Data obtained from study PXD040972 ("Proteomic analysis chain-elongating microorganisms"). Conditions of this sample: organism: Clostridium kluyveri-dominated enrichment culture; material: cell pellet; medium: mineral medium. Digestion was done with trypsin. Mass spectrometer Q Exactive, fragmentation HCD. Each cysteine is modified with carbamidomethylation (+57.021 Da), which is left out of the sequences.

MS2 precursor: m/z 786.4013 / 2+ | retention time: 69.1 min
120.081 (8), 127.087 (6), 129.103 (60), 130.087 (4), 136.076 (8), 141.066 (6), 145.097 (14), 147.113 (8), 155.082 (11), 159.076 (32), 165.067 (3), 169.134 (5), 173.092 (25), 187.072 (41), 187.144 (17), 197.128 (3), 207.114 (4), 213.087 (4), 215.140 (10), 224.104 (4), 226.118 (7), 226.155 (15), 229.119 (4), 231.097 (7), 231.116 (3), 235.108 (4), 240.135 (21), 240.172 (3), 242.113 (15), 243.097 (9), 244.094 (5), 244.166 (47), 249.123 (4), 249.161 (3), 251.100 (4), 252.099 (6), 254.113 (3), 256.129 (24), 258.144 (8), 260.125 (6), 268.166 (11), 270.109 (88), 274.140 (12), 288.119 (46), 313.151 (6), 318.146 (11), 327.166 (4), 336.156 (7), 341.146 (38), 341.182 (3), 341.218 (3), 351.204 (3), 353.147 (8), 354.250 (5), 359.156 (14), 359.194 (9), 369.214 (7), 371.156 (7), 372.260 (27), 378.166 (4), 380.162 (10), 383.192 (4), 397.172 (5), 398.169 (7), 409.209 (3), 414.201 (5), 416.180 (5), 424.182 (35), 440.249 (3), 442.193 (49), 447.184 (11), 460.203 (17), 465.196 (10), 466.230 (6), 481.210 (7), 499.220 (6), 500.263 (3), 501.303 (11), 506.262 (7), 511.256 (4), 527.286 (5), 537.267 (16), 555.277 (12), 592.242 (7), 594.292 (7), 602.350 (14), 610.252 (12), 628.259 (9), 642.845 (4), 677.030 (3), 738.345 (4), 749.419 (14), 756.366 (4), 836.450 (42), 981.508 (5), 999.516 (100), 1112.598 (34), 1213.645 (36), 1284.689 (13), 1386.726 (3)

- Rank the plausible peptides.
  DATATIYSFTEKPK [almost certain]

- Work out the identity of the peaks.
  120.081: imm. F; 129.103: y1-H2O; 130.087: y1-NH3; 136.076: imm. Y; 145.097: int(AT-CO); 147.113: y1; 155.082: int(AT-H2O); 159.076: a2; 173.092: int(AT); 187.072: b2; 187.144: int(TI-CO); 197.128: int(TI-H2O); 207.114: int(SF-CO); 213.087: int(TE-H2O); 215.140: int(TI); 226.155: y2-H2O; 231.097: int(TE); 235.108: int(SF); 240.135: int(EK-H2O); 244.166: y2; 249.123: int(FT); 256.129: int(TAT-H2O); 258.144: int(EK); 260.125: a3; 270.109: b3-H2O; 274.140: int(TAT); 288.119: b3; 318.146: int(SFT-H2O); 336.156: int(SFT); 341.146: b4-H2O; 341.182: int(TEK-H2O); 354.250: y3-H2O; 359.156: b4; 359.194: int(TEK); 372.260: y3; 378.166: int(FTE); 380.162: int(YSF-H2O); 398.169: int(YSF); 442.193: b5-H2O; 460.203: b5; 465.196: int(SFTE); 499.220: int(YSFT); 500.263: y8(2+); 501.303: y4; 506.262: int(FTEK); 511.256: int(IYSF); 555.277: b6-H2O; 602.350: y5; 642.845: y11(2+); 749.419: y6; 836.450: y7; 981.508: y8-H2O; 999.516: y8; 1112.598: y9; 1213.645: y10; 1284.689: y11

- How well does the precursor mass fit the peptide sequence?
  Calculated m/z: 786.4012; error: +0.1 ppm.